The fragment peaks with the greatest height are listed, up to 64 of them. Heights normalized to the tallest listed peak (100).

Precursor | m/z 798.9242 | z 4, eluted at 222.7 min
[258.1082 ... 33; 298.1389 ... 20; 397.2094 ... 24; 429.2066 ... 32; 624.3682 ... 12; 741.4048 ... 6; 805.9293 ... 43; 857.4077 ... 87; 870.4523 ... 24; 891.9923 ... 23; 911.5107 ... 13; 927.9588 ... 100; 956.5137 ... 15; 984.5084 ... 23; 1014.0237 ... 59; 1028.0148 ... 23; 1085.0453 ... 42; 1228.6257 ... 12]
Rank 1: KVPAEVLSSLNSIDEPGRLVDTMAAHMALK (90%)
Elemental formula: C138H234N38O44S2; Calculated mass: 3191.6683 Da; Explained intensity: 58%; Cleavages seen: 10 of 29; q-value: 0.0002; Organism: Pseudomonas putida; Observed mass: 3191.668 Da
Fragment assignments:
[258.1082 ... 33 ?; 298.1389 ... 20 internal PAE; 397.2094 ... 24 internal VPAE; 429.2066 ... 32 ?; 624.3682 ... 12 b6; 741.4048 ... 6 y7; 805.9293 ... 43 y15++; 857.4077 ... 87 ?; 870.4523 ... 24 y16++; 891.9923 ... 23 ?; 911.5107 ... 13 b9; 927.9588 ... 100 y17++; 956.5137 ... 15 ?; 984.5084 ... 23 y18++; 1014.0237 ... 59 ?; 1028.0148 ... 23 y19++; 1085.0453 ... 42 y20++; 1228.6257 ... 12 y23++]

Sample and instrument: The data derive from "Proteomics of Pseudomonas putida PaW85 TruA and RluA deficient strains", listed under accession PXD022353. Source species: Pseudomonas putida KT2440. Experimental condition: strain: PaW85 (KT2440 isogenic); material: whole cells; genotype: rluA deletion; medium: M9 glucose + casamino acids; time: mid-log phase. Proteolysis was carried out with trypsin. Tandem mass spectra were obtained on LTQ Orbitrap XL.